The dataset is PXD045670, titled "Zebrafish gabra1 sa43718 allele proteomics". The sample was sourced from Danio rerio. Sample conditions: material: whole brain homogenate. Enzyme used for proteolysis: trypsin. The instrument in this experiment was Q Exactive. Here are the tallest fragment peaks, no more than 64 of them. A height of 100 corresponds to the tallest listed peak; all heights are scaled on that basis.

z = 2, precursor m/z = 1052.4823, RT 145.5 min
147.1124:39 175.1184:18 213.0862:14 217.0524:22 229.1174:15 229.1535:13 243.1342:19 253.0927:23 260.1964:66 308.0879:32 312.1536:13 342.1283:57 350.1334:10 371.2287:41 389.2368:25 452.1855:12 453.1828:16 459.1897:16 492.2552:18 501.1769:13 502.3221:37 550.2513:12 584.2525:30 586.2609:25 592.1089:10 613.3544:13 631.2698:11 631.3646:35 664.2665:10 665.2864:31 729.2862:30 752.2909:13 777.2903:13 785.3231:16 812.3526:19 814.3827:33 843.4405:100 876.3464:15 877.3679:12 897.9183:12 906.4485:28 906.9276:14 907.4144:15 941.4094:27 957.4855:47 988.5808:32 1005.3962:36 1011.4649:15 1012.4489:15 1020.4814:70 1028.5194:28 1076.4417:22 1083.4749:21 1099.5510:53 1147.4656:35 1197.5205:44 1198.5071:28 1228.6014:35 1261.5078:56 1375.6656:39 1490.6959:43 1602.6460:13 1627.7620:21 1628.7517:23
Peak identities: y_1 = 147.1124, y_2 = 260.1964, y_3 = 389.2368, y_4 = 502.3221, y_5 = 631.3646, y_7 = 843.4405, y_8 = 957.4855, y_9 = 1028.5194, y_10 = 1099.5510, y_11 = 1228.6014, y_12 = 1375.6656, y_13 = 1490.6959, y_14 = 1627.7620, y_14++ = 814.3827, b_2 = 229.1174, b_6 = 729.2862, b_7 = 876.3464, b_8 = 1005.3962, b_9 = 1076.4417, b_10 = 1147.4656, b_11 = 1261.5078, b_11++ = 631.2698, b_14 = 1602.6460, y_3-H2O = 371.2287, y_5-H2O = 613.3544, b_3-H2O = 312.1536, b_4-H2O = 459.1897, b_6-CH4SO = 665.2864, b_7-CH4SO = 812.3526, b_10-CH4SO = 1083.4749, b_11-CH4SO = 1197.5205, parent-CH4SO++ = 1020.4814, internal PD = 213.0862, internal EL = 243.1342, internal HD = 253.0927, internal PDE = 342.1283, internal TM[+15.9949]HD = 501.1769, internal PDELE = 584.2525, y_14 13C = 1628.7517
Possible sequences:
- VETM[+15.9949]HDFEAANPDELELK | very high, 99%
Modified residues: oxidation on M4
Chemical formula: C90H138N22O34S
Monoisotopic mass: 2102.9467 Da
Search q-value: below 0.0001
Species: Danio rerio